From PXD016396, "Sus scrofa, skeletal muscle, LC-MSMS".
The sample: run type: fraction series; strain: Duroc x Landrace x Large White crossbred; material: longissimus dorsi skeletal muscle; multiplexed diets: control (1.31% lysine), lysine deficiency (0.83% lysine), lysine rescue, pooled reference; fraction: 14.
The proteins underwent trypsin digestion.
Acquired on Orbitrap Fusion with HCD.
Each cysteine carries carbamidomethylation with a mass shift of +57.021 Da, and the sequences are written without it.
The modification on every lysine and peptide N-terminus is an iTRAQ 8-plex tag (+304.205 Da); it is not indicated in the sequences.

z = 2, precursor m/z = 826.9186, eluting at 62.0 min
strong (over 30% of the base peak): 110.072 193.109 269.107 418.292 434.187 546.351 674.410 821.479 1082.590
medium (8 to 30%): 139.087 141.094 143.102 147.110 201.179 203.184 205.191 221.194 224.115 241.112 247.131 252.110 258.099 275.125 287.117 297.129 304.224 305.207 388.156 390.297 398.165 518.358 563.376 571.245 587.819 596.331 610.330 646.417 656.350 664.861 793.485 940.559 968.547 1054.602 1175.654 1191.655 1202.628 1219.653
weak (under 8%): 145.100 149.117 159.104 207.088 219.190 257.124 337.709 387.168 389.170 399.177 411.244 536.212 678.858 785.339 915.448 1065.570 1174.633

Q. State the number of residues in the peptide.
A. The peptide is 10 residues long.

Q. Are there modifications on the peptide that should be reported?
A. No, nothing to report.

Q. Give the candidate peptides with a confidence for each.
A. LQQFFNHHMF
P(correct): 0.99

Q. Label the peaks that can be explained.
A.
110.072,H immonium
224.115,NH-CO internal
241.112,HM-CO internal
247.131,HH-CO internal
252.110,NH internal
257.124,QQ internal
269.107,HM internal
275.125,HH internal
297.129,y2
389.170,NHH internal
390.297,a1
399.177,FNH internal
418.292,b1
434.187,y3
518.358,a2
546.351,b2
571.245,y4
610.330,b7^2
646.417,a3
674.410,b3
678.858,b8^2
793.485,a4
821.479,b4
940.559,a5
968.547,b5
1054.602,a6
1065.570,b6-NH3
1082.590,b6
1191.655,a7
1202.628,b7-NH3
1219.653,b7